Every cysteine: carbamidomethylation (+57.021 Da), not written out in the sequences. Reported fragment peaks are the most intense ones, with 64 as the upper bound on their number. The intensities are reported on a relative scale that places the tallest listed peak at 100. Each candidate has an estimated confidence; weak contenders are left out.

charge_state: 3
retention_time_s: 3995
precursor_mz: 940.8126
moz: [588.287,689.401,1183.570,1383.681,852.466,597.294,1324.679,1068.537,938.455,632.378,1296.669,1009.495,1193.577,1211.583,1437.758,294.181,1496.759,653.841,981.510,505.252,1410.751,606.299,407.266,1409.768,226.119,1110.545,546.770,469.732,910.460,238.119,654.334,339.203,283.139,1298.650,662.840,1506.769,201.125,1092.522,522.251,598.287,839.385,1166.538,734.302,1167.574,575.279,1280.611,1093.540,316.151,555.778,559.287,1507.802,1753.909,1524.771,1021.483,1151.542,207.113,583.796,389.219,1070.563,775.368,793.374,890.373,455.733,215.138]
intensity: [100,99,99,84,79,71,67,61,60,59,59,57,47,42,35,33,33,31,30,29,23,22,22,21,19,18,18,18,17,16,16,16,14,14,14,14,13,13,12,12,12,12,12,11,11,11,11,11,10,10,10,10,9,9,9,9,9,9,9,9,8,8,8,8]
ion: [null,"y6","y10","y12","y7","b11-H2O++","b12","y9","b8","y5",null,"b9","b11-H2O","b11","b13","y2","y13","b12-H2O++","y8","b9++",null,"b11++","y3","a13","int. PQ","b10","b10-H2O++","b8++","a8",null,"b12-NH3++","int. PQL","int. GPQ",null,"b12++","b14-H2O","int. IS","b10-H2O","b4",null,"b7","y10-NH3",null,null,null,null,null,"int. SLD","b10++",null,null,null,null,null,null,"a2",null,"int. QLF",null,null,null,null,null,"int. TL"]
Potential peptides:
#1 AYMRPYGVATTLISLDSEYGPQLFK (confident, 99%)
Mods: none; Molecular formula: C130H198N30O38S; Monoisotopic mass: 2819.4204 Da; Precursor error: -1.6 ppm; Intensity explained: 78%; Protein match: Proteasome alpha-type subunits domain-containing protein (FUG_LOCUS35036, A0A2H3FFK4); Location: 126-150; Species: Gibberella zeae; Precursor neutral mass: 2819.416 Da

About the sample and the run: Sample species: Fusarium graminearum. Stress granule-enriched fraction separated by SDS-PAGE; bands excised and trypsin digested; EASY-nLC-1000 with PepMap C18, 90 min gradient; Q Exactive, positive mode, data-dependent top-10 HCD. Experimental condition: extract: stress granule-enriched fraction. The digest was prepared with trypsin. Note that the instrument was Q Exactive.